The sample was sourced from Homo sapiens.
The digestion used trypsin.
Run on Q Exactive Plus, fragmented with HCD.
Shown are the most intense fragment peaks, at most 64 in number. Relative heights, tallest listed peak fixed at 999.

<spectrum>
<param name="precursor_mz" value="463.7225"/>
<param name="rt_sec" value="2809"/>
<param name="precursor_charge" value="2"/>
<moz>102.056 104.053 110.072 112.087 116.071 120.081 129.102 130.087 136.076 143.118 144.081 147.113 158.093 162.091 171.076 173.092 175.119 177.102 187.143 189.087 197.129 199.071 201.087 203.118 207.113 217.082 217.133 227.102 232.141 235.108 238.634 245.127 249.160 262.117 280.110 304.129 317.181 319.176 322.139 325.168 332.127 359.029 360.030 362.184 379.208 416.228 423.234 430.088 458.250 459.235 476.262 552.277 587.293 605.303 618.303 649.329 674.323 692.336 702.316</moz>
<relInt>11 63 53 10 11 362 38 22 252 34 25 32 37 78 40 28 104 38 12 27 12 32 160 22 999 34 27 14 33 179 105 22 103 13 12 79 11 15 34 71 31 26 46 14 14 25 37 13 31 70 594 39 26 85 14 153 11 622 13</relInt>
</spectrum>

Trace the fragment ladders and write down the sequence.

Given a precursor m/z of 463.7225 and a charge of 2+, the neutral mass equals 925.430 Da.

The y-ion series, read from the C-terminus, with a start of 19.018 (water plus a proton):
y1 175.119: +156.101 = R
y2 232.141: +57.022 = G
y3 379.208: +147.067 = F
y4 476.262: +97.054 = P
y5 605.303: +129.041 = E
y6 692.336: +87.033 = S
Delta mass, final y ion to intact peptide (MH+): 234.10 = maybe A + Y, or F + S, or H + P; order not shown

b ions: N-terminus first, starting mass one proton (1.007):
b2 235.108: +234.101 = maybe A + Y, or F + S, or H + P; order not shown
b3 322.139: +87.031 = S

Combined: {234.101}SEPFGR. These steps give only the mass of each gap.

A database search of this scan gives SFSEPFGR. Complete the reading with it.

234.101 = SF (calculated 234.100)
The whole peptide comes to 925.429 Da, against 925.430 measured.

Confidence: 99%
Labelled peaks: 175.12: y(1)+ | 232.14: y(2)+ | 379.21: y(3)+ | 476.26: y(4)+ | 238.63: y(4)++ | 605.30: y(5)+ | 692.34: y(6)+ | 235.11: b(2)+ | 322.14: b(3)+ | 158.09: y(1)-NH3+ | 362.18: y(3)-NH3+ | 458.25: y(4)-H2O+ | 459.24: y(4)-NH3+ | 587.29: y(5)-H2O+ | 674.32: y(6)-H2O+ | 304.13: b(3)-H2O+ | 207.11: a(2)+ | 189.09: int(SE-CO) | 199.07: int(SE-H2O) | 217.08: int(SE) | 217.13: int(PF-CO) | 227.10: int(EP) | 245.13: int(PF) | 102.06: Imm-E | 112.09: Imm-R-NH3 | 120.08: Imm-F